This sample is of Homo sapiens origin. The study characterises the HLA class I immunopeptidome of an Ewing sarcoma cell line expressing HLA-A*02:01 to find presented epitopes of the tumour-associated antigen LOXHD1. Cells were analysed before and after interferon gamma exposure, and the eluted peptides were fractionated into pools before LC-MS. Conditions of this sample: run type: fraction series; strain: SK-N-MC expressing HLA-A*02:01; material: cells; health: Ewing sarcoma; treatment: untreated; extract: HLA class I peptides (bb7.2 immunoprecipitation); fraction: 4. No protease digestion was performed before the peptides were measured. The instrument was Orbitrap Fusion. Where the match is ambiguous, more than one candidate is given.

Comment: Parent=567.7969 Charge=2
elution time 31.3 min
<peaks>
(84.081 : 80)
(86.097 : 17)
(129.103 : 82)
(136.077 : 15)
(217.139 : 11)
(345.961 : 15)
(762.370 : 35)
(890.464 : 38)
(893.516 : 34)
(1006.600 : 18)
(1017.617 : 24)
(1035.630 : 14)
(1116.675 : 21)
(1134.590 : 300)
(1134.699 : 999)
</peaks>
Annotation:
762.370: y6
890.464: y7 +K
217.139: a2
84.081: imm K-NH3
86.097: imm L/I
Best match: MLKSEEERL
Conf.: high, 90%
Mods: none
Monoisotopic mass: 1133.5751 Da
Mass error: +3.7 ppm
Bonds covered: 2 of 8
Source protein: Retinoblastoma-associated protein (RB1, P06400)
Protein positions: 460-468
Taxon: Homo sapiens
Residues whose order the peaks leave open: M1-L2, S4-L9